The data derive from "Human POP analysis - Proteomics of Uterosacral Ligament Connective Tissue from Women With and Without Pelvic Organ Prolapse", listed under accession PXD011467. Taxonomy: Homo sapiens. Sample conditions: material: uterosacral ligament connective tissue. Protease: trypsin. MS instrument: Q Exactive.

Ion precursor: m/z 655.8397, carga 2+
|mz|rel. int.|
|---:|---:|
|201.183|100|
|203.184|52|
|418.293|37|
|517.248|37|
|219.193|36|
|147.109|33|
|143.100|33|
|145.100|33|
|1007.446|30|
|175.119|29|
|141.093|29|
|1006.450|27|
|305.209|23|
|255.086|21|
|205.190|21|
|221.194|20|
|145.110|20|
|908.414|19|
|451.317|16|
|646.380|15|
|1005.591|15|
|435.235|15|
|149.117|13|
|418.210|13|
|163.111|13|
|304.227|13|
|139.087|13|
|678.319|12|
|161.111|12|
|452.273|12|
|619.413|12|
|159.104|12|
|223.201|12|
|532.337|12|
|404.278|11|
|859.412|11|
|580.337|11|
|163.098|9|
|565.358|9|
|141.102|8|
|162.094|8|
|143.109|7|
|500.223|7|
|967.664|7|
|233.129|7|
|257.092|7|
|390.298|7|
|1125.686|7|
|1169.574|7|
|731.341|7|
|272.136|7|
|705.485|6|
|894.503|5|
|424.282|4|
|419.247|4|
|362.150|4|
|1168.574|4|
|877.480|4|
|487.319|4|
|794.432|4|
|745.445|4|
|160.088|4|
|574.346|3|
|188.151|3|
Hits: {"(+304.21)-FQVDNNNR": 0.90}
PTMs: an iTRAQ 8-plex tag on the N-terminus | Precursor mass error: -2.5 ppm | Species: Homo sapiens | Residues whose order the peaks leave open: V3-D4
Identified fragments: y1 +R (175.119), y4 +NNN (517.248), y6 +VD (731.341), y7 +Q (859.412), b1 +(+304.21)-F (452.273), b2 +Q (580.337), b4 +VD (794.432), y2-NH3 (272.136), y4-NH3 (500.223), a1 (424.282), tag ion (305.209)